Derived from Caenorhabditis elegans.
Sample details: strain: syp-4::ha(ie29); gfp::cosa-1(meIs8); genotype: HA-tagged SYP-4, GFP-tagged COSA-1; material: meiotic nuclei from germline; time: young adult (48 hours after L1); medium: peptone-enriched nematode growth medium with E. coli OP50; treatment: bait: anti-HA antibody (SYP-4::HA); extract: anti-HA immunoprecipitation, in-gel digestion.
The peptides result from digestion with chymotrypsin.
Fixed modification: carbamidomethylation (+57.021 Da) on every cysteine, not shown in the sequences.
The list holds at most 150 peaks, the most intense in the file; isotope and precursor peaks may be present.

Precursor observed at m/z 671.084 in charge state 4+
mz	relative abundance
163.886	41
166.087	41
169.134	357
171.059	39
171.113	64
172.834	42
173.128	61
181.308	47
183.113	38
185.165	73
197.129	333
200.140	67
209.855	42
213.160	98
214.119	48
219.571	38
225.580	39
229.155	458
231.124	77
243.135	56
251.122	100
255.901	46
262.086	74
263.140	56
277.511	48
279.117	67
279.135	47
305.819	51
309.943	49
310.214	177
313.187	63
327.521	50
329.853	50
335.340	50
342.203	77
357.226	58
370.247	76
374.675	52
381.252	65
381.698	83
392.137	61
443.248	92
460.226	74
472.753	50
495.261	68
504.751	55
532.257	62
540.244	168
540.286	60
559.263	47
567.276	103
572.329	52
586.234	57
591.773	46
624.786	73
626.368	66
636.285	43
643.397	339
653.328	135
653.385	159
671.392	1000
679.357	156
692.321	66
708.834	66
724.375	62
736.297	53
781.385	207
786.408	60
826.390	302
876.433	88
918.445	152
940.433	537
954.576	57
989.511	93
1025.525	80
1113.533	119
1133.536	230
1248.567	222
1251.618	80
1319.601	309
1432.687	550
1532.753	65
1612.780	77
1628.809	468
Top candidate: KHGGLGEM(ox)NIPVLADTNHQISRDY
Probability correct: 99%
Modifications: oxidation on M8; Molecular formula: C114H181N35O38S; Monoisotopic mass: 2680.3027 Da; Bonds covered: 12 of 23; Source protein: Peroxiredoxin prdx-2 (prdx-2, A0A0K3AUJ9); Organism: Caenorhabditis elegans; Cleavage: one end was not made by the enzyme
Matched peaks:
m/z 310.214: int IPV
m/z 357.226: int ISR
m/z 381.252: int PVLA
m/z 540.244: y4
m/z 567.276: y9++
m/z 624.786: y10++
m/z 653.328: y5
m/z 679.357: b7
m/z 781.385: y6
m/z 826.390: b8
m/z 876.433: b9-CH4SO
m/z 918.445: y7
m/z 940.433: b9
m/z 1133.536: y9
m/z 1248.567: y10
m/z 1319.601: y11
m/z 1432.687: y12
m/z 1628.809: y14